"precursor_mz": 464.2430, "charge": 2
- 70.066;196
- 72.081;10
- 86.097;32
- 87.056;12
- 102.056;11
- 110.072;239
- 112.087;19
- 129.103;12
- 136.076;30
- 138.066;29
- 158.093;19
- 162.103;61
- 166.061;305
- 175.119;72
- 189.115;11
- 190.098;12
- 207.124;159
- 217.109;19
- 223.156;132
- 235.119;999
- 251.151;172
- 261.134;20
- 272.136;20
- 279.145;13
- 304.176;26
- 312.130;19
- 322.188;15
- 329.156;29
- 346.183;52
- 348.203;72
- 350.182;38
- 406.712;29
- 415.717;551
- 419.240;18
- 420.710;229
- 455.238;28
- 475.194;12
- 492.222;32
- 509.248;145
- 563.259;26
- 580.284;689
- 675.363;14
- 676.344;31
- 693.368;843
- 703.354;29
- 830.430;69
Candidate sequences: {"PHLAYGNR": 0.99}
Elemental formula: C41H62N14O11
Explained intensity: 84%
Species: Sordaria macrospora
Precursor neutral mass: 926.471 Da
Peak assignments:
| m/z | ion |
|---|---|
| 175.119 | y1 +R |
| 346.183 | y3 +GN |
| 509.248 | y4 +Y |
| 580.284 | y5 +A |
| 693.368 | y6 +L |
| 830.430 | y7 +H |
| 415.717 | y7²⁺ |
| 235.119 | b2 +PH |
| 348.203 | b3 +L |
| 419.240 | b4 +A |
| 158.093 | y1-NH3 |
| 272.136 | y2-NH3 |
| 329.156 | y3-NH3 |
| 492.222 | y4-NH3 |
| 563.259 | y5-NH3 |
| 676.344 | y6-NH3 |
| 217.109 | b2-H2O |
| 207.124 | a2 |
| 455.238 | p-H2O²⁺ |
| 223.156 | internal HL-CO |
| 251.151 | internal HL |
| 322.188 | internal HLA |
| 70.066 | imm P |
| 86.097 | imm L/I |
| 87.056 | imm N |
| 110.072 | imm H |
| 112.087 | imm R-NH3 |
| 136.076 | imm Y |

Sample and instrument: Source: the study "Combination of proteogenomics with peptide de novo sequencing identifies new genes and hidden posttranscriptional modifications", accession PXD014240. The sample analysed here came from Sordaria macrospora. Sample details: strain: R19027 (wild type); genotype: wild type; genome: PRJNA391581; material: mycelium; time: 7 days; medium: BMM liquid medium; method: trypsin digestion, pH 8. Peptides were generated by digestion with trypsin.